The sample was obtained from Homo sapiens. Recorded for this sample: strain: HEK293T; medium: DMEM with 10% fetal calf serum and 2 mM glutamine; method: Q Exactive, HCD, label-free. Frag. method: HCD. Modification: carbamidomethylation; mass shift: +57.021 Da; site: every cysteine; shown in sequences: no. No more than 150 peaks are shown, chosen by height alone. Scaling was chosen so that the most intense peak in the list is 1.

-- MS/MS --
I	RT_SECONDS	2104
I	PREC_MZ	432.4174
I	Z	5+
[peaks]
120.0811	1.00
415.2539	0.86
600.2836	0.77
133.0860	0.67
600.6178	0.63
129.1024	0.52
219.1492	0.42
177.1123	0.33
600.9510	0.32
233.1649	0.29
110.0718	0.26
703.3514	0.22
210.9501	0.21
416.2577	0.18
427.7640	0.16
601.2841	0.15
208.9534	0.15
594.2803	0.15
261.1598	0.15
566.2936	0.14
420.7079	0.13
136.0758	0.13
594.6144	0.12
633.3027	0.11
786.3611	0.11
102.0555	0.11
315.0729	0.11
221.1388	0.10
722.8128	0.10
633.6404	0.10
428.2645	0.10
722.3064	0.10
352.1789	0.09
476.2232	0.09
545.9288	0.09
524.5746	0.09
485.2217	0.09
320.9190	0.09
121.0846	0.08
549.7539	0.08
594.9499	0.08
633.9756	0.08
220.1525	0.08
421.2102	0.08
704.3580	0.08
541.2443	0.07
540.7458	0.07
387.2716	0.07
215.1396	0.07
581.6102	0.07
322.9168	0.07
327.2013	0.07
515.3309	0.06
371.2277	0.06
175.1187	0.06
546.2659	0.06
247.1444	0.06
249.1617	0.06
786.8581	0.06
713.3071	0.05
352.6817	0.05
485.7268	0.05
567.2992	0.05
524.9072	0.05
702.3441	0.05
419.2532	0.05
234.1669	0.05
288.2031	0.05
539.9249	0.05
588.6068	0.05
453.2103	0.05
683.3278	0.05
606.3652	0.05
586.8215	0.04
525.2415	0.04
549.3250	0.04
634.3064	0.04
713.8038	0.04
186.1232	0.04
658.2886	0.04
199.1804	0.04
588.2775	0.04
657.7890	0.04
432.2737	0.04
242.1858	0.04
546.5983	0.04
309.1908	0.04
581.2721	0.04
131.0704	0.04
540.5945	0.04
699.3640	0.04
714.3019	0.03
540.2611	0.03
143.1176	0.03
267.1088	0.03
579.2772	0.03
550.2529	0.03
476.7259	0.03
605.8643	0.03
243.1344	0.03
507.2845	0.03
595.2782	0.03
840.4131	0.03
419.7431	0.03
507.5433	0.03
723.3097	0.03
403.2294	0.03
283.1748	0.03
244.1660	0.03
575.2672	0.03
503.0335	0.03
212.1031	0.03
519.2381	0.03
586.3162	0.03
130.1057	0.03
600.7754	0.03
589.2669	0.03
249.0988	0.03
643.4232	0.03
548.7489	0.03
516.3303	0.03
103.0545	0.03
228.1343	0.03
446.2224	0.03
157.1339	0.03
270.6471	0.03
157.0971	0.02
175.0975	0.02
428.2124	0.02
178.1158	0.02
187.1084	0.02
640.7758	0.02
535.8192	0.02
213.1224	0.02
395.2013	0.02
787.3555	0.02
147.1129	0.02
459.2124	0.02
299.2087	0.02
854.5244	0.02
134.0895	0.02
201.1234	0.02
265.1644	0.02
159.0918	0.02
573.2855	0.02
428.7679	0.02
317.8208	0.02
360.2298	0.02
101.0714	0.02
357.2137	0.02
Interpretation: LFVGGIKEDTEEHHLRDY [tentative]; or IFVGGIKEDTEEHHLRDY [tentative]
Measured neutral mass: 2157.051 Da
Peaks accounted for (top candidate):
- 120.0811: imm(F)
- 600.2836: y9^2
- 233.1649: a2
- 110.0718: imm(H)
- 703.3514: y5
- 261.1598: b2
- 566.2936: y4
- 420.7079: y6^2
- 136.0758: imm(Y)
- 633.3027: y16^3
- 786.3611: y12^2
- 102.0555: imm(E)
- 722.8128: y11^2 iso1
- 633.6404: y16^3 iso1
- 722.3064: y11^2
- 352.1789: y5^2
- 476.2232: y7-H2O^2
- 524.5746: y12^3
- 485.2217: y7^2
- 121.0846: imm(F) iso1
- 549.7539: y8^2
- 633.9756: y16^3 iso2
- 421.2102: y6^2 iso1
- 704.3580: y5 iso1
- 541.2443: y8-NH3^2
- 540.7458: y8-H2O^2
- 581.6102: y14^3 iso1
- 327.2013: internal VGGI
- 371.2277: internal IKE
- 786.8581: y12^2 iso1
- 713.3071: y11-H2O^2
- 352.6817: y5^2 iso1
- 485.7268: y7^2 iso1
- 567.2992: y4 iso1
- 524.9072: y12^3 iso1
- 234.1669: a2 iso1
- 453.2103: y3
- 525.2415: y12^3 iso2
- 634.3064: y16^3 iso3
- 713.8038: y11-H2O^2 iso1
- 658.2886: y10^2 iso1
- 657.7890: y10^2
- 581.2721: y14^3
- 714.3019: y11-H2O^2 iso2
- 550.2529: y8^2 iso1
- 476.7259: y7-H2O^2 iso1
- 840.4131: y6
- 723.3097: y11^2 iso2
- 228.1343: internal GGI
- 787.3555: y12^2 iso2
- 299.2087: internal GIK
- 360.2298: b3